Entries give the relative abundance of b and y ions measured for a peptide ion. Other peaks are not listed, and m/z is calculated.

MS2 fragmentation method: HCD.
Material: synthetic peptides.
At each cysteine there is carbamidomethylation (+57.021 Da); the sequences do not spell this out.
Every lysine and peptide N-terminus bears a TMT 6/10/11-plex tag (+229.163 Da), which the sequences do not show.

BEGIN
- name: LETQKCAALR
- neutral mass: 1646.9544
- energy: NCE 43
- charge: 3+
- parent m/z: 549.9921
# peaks
"175.119","100" [y1]
"288.203","6" [y2]
"343.254","24" [b1]
"359.240","7" [y3]
"430.277","9" [y4]
"472.297","26" [b2]
"474.287","4" [y6 2+]
"529.834","32" [b5 2+]
"538.316","5" [y7 2+]
"573.345","10" [b3]
"588.840","14" [y8 2+]
"590.308","12" [y5]
"609.849","25" [b6 2+]
"645.368","28" [b7 2+]
"653.361","11" [y9 2+]
"680.887","20" [b8 2+]
"701.403","10" [b4]
"737.429","9" [b9 2+]
"1176.672","2" [y8]
END

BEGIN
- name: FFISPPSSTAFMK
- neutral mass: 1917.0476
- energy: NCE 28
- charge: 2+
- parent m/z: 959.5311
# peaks
"376.276","17" [y1]
"377.239","28" [b1]
"507.316","10" [y2]
"524.307","37" [b2]
"597.823","25" [y9 2+]
"637.391","63" [b3]
"641.339","4" [y10 2+]
"654.385","8" [y3]
"724.423","100" [b4]
"725.422","27" [y4]
"771.415","1" [y12 2+]
"821.476","1" [b5]
"826.469","4" [y5]
"913.501","4" [y6]
"1000.534","2" [y7]
"1005.561","2" [b7]
"1092.593","2" [b8]
"1097.586","9" [y8]
"1193.640","2" [b9]
"1194.639","54" [y9]
"1264.677","2" [b10]
"1281.671","26" [y10]
"1394.755","7" [y11]
"1411.746","2" [b11]
"1541.823","5" [y12]
END

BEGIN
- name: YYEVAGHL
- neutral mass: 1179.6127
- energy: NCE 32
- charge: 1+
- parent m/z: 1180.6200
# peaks
"269.161","10" [y2]
"326.182","5" [y3]
"393.234","25" [b1]
"397.219","6" [y4]
"496.288","6" [y5]
"556.297","17" [b2]
"625.330","4" [y6]
"685.339","100" [b3]
"784.408","76" [b4]
"788.394","11" [y7]
"855.445","49" [b5]
"912.466","54" [b6]
"1049.525","19" [b7]
END

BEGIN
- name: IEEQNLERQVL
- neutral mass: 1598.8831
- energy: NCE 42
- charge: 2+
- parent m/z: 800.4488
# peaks
"132.102","15" [y1]
"231.170","19" [y2]
"343.254","100" [b1]
"359.229","4" [y3]
"472.297","87" [b2]
"515.330","62" [y4]
"601.339","75" [b3]
"621.338","41" [b8 2+]
"644.373","15" [y5]
"685.367","13" [b9 2+]
"729.398","68" [b4]
"734.901","5" [b10 2+]
"757.457","13" [y6]
"843.441","95" [b5]
"871.500","11" [y7]
"956.525","24" [b6]
"999.558","21" [y8]
"1085.568","23" [b7]
"1128.601","22" [y9]
"1257.643","32" [y10]
END

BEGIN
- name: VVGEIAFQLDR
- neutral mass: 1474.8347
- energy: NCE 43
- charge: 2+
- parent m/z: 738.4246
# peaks
"175.119","100" [y1]
"290.146","7" [y2]
"329.239","70" [b1]
"403.230","6" [y3]
"428.307","19" [b2]
"485.328","13" [b3]
"531.289","5" [y4]
"614.371","73" [b4]
"678.357","7" [y5]
"727.455","41" [b5]
"749.394","9" [y6]
"798.492","52" [b6]
"862.478","15" [y7]
"945.561","14" [b7]
"991.521","3" [y8]
"1048.542","18" [y9]
"1073.619","3" [b8]
"1147.611","29" [y10]
"1301.730","5" [b10]
END

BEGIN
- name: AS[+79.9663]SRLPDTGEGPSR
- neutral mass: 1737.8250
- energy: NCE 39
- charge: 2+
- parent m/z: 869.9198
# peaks
"175.119","42" [y1]
"262.151","2" [y2]
"301.207","15" [b1]
"359.204","7" [y3]
"416.225","70" [y4]
"545.268","3" [y5]
"602.289","6" [y6]
"636.321","5" [y12 2+]
"703.337","100" [y7]
"915.417","16" [y9]
"1028.501","11" [y10]
"1323.614","6" [b10]
END

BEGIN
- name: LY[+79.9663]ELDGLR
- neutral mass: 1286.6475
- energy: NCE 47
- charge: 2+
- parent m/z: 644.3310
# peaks
"175.119","72" [y1]
"288.203","5" [y2]
"343.254","32" [b1]
"345.224","100" [y3]
"460.251","5" [y4]
"573.336","7" [y5]
"586.284","17" [b2]
"702.378","2" [y6]
"715.327","23" [b3]
"828.411","6" [b4]
"943.438","12" [b5]
"945.408","1" [y7]
"1000.459","4" [b6]
"1113.543","1" [b7]
END

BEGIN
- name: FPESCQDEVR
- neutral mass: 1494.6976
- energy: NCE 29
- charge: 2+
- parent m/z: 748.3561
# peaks
"175.119","12" [y1]
"274.187","33" [y2]
"377.239","73" [b1]
"403.230","26" [y3]
"474.291","1" [b2]
"560.240","6" [y9 2+]
"603.334","11" [b3]
"690.366","5" [b4]
"893.378","14" [y7]
"978.455","2" [b6]
"1022.421","2" [y8]
"1093.482","27" [b7]
"1119.474","100" [y9]
"1222.525","33" [b8]
"1321.593","12" [b9]
END

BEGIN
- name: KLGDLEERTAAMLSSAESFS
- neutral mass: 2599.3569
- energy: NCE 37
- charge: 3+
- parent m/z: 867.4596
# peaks
"106.050","3" [y1]
"253.118","50" [y2]
"294.218","9" [b1 2+]
"340.150","10" [y3]
"350.760","6" [b2 2+]
"379.270","6" [b3 2+]
"436.784","87" [b4 2+]
"493.326","9" [b5 2+]
"557.847","10" [b6 2+]
"587.428","25" [b1]
"622.369","9" [b7 2+]
"700.419","7" [b8 2+]
"786.461","21" [b10 2+]
"821.980","47" [b11 2+]
"872.561","41" [b4]
"887.500","100" [b12 2+]
"944.042","68" [b13 2+]
"987.558","59" [b14 2+]
"1031.074","56" [b15 2+]
"1066.593","41" [b16 2+]
"1114.687","15" [b6]
"1131.114","81" [b17 2+]
"1174.630","25" [b18 2+]
END

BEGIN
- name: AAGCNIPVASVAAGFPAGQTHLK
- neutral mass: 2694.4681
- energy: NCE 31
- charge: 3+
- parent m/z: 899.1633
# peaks
"376.276","20" [y1]
"456.777","11" [y6 2+]
"489.360","13" [y2]
"540.822","73" [y8 2+]
"614.356","14" [y9 2+]
"642.867","5" [y10 2+]
"678.385","12" [y11 2+]
"703.339","17" [b5]
"727.466","6" [y4]
"816.424","100" [b6]
"842.473","5" [y15 2+]
"912.546","13" [y6]
"940.533","4" [y17 2+]
"1012.545","12" [b8]
"1080.636","97" [y8]
"1083.582","7" [b9]
"1170.614","5" [b10]
"1227.705","6" [y9]
"1284.726","21" [y10]
"1355.763","16" [y11]
"1426.800","10" [y12]
END

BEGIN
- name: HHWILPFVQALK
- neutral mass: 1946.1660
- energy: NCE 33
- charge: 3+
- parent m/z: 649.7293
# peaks
"245.184","3" [y2 2+]
"252.648","7" [b2 2+]
"344.731","2" [y4 2+]
"345.687","100" [b3 2+]
"367.229","14" [b1]
"376.276","58" [y1]
"394.266","1" [y5 2+]
"402.229","82" [b4 2+]
"458.771","72" [b5 2+]
"489.360","65" [y2]
"504.288","49" [b2]
"507.298","23" [b6 2+]
"516.326","21" [y7 2+]
"560.397","78" [y3]
"572.868","4" [y8 2+]
"580.832","22" [b7 2+]
"630.366","10" [b8 2+]
"688.456","70" [y4]
"690.367","26" [b3]
"694.395","9" [b9 2+]
"729.914","4" [b10 2+]
"787.524","28" [y5]
"803.451","42" [b4]
"916.535","65" [b5]
"934.592","9" [y6]
"1031.645","39" [y7]
"1144.729","4" [y8]
"1160.657","5" [b7]
"1259.725","3" [b8]
END

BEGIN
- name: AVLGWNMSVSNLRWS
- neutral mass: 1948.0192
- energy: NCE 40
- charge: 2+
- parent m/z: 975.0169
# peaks
"292.129","5" [y2]
"301.207","100" [b1]
"400.276","75" [b2]
"448.230","5" [y3]
"513.360","28" [b3]
"561.314","4" [y4]
"570.381","31" [b4]
"675.357","3" [y5]
"756.461","12" [b5]
"762.389","5" [y6]
"829.456","2" [b13 2+]
"870.503","21" [b6]
"948.490","7" [y8]
"1001.544","5" [b7]
"1079.530","2" [y9]
"1088.576","9" [b8]
"1193.573","5" [y10]
"1436.674","4" [y12]
"1549.758","4" [y13]
END